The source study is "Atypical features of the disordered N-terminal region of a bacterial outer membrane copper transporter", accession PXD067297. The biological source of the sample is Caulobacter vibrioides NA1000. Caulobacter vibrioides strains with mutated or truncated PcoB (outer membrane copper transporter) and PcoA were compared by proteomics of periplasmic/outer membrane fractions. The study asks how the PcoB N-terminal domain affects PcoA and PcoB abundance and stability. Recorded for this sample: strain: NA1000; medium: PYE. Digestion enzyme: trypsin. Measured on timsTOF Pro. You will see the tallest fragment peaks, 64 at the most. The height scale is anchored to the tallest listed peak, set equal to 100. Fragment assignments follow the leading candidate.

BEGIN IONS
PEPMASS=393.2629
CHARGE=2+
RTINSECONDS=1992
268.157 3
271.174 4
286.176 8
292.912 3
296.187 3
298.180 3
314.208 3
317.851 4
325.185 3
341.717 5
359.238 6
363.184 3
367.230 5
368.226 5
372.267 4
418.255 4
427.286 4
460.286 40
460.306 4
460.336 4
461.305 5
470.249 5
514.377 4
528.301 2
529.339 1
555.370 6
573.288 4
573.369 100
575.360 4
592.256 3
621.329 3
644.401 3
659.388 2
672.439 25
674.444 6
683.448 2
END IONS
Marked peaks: 359.24 = y3, 460.29 = y4, 573.37 = y5, 672.44 = y6, 427.29 = b4, 271.17 = y2-NH3, 286.18 = int. LTA, 314.21 = int. VLT
Suggested sequence: LVLTALR, almost certain
Formula: C36H68N10O9
Theoretical neutral mass: 784.5171 Da